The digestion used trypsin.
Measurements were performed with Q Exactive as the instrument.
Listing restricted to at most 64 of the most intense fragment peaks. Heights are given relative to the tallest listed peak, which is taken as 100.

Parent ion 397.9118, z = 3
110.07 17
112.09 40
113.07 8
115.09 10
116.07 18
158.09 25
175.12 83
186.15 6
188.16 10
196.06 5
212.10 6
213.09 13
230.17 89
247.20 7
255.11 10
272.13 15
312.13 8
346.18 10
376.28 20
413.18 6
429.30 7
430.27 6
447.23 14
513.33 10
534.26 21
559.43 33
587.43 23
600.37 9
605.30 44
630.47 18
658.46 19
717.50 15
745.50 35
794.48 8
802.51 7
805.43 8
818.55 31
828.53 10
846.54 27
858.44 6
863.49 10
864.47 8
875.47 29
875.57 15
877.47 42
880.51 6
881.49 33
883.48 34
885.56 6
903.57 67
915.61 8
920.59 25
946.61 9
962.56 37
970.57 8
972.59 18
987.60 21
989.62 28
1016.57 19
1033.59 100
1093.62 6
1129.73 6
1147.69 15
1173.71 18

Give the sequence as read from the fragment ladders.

Neutral precursor mass: 1190.714 Da, from m/z 397.9118 at charge 3+.

y ladder (C-terminus first), start = water + proton (19.018):
y1 175.12: +156.10 = R
y3 346.18: +171.06 = a mass that would fit G + N
y4 447.23: +101.05 = T
y5 534.26: +87.03 = S
y6 605.30: +71.04 = A
What is left from the last y ion to MH+: 586.42 = K(+229.16) with the terminal +229.16

b ladder as read from the N-terminus, with a proton (1.007) as the base:
b1 587.43: +586.42 = K(+229.16) with the terminal +229.16
b2 658.46: +71.03 = A
b3 745.50: +87.04 = S
b4 846.54: +101.04 = T
b5 903.57: +57.03 = G
The last b ion falls 270.14 short of MH+ minus water, which corresponds to a mass that would fit N + R

Given the precursor mass, the b ion at 903.57 and the y ion at 175.12 break bonds that are 114.04 apart: N

The spectrum matches [TMT6plex]-K[TMT6plex]ASTGNR, whose calculated mass is 1190.714 Da.

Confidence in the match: almost certain, 99%
Identified fragments: 175.12 is y1, 346.18 is y3, 447.23 is y4, 534.26 is y5, 605.30 is y6, 587.43 is b1, 658.46 is b2, 745.50 is b3, 846.54 is b4, 903.57 is b5, 158.09 is y1-NH3, 272.13 is y2-NH3, 828.53 is b4-H2O, 885.56 is b5-H2O, 559.43 is a1, 630.47 is a2, 717.50 is a3, 818.55 is a4, 875.57 is a5, 112.09 is R-NH3 immonium, 230.17 is cleaved tag